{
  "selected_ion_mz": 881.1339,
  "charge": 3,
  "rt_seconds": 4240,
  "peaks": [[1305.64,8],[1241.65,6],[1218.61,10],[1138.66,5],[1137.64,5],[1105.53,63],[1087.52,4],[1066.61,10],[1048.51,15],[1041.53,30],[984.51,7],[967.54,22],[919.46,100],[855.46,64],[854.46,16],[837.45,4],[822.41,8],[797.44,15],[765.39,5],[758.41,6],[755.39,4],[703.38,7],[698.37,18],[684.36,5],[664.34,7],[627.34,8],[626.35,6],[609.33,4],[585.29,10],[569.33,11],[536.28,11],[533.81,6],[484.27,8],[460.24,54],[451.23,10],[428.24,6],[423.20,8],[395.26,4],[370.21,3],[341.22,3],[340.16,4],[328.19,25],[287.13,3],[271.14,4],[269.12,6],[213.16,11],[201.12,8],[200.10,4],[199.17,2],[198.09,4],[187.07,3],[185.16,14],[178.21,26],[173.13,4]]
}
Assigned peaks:
y(3) +TM[+15.9949]R 423.20
y(4) +L 536.28
y(5) +Q 664.34
y(6) +T 765.39
y(7) +G 822.41
y(8) +P 919.46
y(8)^2 460.24
y(9) +E 1048.51
y(10) +G 1105.53
y(11) +I 1218.61
y(12) +S 1305.64
b(2) +LV 213.16
b(3) +D 328.19
b(6) +IGE 627.34
b(7) +A 698.37
b(8) +V 797.44
b(9) +G 854.46
b(10) +I 967.54
b(11) +V 1066.61
b(12) +A 1137.64
y(7)-64 758.41
y(8)-64 855.46
y(8)-64^2 428.24
y(8)-18^2 451.23
y(9)-64 984.51
y(10)-64 1041.53
y(10)-18 1087.52
y(12)-64 1241.65
b(6)-18 609.33
a(2) 185.16
SI-28 internal 173.13
GE internal 187.07
AQ internal 200.10
SI internal 201.12
AQS-18 internal 269.12
AAQ internal 271.14
AQS internal 287.13
AVGI internal 341.22
VAAQ internal 370.21
Sequence: LVDIGEAVGIVAAQSIGEPGTQLTM[+15.9949]R
Certainty: 99%
PTMs: oxidation on M25
Precursor error: +0.2 ppm
Bonds covered: 19 of 25
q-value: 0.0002
Protein match: DNA-directed RNA polymerase subunit beta' (rpoC, A0QS66)
Position in protein: 987-1012
Protein's organism: Mycolicibacterium smegmatis
Residues the ladder does not order: L1-V2, I4-E6, A13-Q14, T24-R26

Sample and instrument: The biological material was derived from Mycolicibacterium smegmatis. Experimental condition: material: cells; genotype: CarD-FLAG; treatment: anhydrotetracycline induction; dose: 1 ng/mL anhydrotetracycline; time: exponential phase (6 h); medium: Middlebrook 7H9 with 0.2% glycerol and 0.05% Tween 80; extract: anti-FLAG immunoprecipitation eluate. enzyme=trypsin. Instrument = Orbitrap Fusion Lumos; fragmentation = HCD.